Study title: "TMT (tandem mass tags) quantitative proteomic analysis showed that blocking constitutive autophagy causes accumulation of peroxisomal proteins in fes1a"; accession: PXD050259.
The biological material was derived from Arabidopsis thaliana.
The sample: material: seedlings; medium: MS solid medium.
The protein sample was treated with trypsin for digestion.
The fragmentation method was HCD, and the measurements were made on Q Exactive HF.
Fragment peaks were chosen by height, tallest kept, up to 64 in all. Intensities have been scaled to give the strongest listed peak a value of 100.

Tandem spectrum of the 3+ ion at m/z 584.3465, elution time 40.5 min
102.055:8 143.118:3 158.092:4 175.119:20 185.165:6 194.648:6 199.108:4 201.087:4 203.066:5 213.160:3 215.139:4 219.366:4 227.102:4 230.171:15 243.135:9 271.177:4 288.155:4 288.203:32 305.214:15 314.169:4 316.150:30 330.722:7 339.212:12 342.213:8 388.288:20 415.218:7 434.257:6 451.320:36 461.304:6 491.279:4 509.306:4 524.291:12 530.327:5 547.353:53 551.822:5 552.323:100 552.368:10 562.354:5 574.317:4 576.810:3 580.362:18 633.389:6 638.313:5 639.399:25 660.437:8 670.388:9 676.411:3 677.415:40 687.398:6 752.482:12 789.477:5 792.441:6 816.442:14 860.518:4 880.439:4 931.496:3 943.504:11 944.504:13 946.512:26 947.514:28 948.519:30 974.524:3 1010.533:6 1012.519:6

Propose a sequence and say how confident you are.
1) NK(+304.21)IEAVDPEK(+304.21), firm, 99%

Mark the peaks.
mz,ion
451.32,y1
580.36,y2
677.42,y3
339.21,y3^2+
792.44,y4
547.35,b2
660.44,b3
330.72,b3^2+
789.48,b4
860.52,b5
562.35,y2-18
530.33,b2-17
314.17,int IEA
102.06,immonium E
305.21,cleaved tag

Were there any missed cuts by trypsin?
Uncut after K2; total 1.

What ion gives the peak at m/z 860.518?
The peak at m/z 860.518 is the ion b5, which here means the first 5 residues (NKIEA), charge 1+.

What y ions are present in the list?
y1, y2, y3 and y4.